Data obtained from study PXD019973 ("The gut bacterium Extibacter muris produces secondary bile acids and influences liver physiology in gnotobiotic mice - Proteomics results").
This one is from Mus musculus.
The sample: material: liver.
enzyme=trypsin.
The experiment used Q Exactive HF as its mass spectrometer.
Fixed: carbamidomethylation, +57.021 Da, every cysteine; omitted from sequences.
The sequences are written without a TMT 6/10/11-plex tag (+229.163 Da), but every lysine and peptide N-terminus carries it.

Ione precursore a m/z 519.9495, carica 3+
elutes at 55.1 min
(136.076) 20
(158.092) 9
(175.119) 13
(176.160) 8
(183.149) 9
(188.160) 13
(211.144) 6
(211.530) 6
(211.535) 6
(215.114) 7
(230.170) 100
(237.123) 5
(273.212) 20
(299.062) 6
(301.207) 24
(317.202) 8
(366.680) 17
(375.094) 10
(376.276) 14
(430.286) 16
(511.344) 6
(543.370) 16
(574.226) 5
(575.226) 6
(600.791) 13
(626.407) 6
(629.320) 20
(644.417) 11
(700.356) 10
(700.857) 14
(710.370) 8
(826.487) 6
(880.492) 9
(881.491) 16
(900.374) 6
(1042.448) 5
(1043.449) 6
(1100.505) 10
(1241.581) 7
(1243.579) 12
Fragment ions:
| m/z | ion |
|---|---|
| 376.276 | y1 +K |
| 710.370 | y4 +SSC |
| 629.320 | y9^2 |
| 301.207 | b1 +A |
| 511.344 | b3 +PI |
| 273.212 | a1 |
| 230.170 | intact tag |
Best candidate: APILSDSSCK, carrying a sodium ion in place of a proton (+21.982 Da) at an undetermined site [toss-up]
Precursor neutral mass: 1556.827 Da